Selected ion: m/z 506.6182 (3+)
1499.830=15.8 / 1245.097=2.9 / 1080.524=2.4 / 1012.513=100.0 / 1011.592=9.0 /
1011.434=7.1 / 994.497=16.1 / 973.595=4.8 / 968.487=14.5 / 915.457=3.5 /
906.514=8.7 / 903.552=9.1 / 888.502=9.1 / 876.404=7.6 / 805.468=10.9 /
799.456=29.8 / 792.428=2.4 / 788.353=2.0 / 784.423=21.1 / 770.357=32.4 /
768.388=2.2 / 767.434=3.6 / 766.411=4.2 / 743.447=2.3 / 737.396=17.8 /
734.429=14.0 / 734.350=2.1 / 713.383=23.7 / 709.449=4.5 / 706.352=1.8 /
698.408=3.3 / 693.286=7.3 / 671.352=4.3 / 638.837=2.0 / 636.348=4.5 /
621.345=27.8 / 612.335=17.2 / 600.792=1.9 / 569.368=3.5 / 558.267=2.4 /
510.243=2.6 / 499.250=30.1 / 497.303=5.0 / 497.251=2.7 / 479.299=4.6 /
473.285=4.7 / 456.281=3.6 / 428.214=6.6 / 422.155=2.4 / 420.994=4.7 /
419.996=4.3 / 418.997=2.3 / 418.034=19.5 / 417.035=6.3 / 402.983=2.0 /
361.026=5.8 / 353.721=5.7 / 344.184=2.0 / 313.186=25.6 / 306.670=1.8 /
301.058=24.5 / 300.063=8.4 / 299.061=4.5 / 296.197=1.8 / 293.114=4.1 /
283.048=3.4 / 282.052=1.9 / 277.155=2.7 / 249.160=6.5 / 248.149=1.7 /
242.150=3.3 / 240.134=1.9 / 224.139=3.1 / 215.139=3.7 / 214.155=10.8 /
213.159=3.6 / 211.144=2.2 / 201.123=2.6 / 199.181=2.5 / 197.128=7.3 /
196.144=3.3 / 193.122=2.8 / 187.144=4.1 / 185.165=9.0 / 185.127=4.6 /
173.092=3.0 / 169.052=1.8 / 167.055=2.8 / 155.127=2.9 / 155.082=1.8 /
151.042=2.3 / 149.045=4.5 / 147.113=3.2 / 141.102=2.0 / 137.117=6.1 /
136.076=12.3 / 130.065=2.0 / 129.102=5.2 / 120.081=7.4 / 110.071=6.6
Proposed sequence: K[Label:13C(6)15N(2)]QLQDIATLADQR[Label:13C(6)15N(4)] - 99%
Monoisotopic mass: 1516.8328 Da
Mass error: -0.0 ppm
Bonds covered: 8 of 12
Neutral mass: 1516.833 Da
Residues the ladder does not order: K1-D5
Labelled peaks: 185.127 [y1 +R[Label:13C(6)15N(4)]] | 313.186 [y2 +Q] | 428.214 [y3 +D] | 499.250 [y4 +A] | 612.335 [y5 +L] | 306.670 [y5^2] | 713.383 [y6 +T] | 784.423 [y7 +A] | 621.345 [b5] | 734.429 [b6 +I] | 805.468 [b7 +A] | 906.514 [b8 +T] | 766.411 [y7-18] | 248.149 [b2-17] | 888.502 [b8-18]

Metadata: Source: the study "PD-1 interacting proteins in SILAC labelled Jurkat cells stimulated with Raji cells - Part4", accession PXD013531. Derived from Homo sapiens. Sample conditions: strain: Jurkat T cells with heavy-labelled Raji B cells; material: PD-1-OST affinity-purified complexes from cell lysate; extract: Strep-Tactin affinity purification. The enzyme used for digestion was trypsin. The mass spectrometer used for acquisition was Orbitrap Fusion Lumos. Where isotope peaks gave a fragment's charge, it was converted to its singly charged m/z.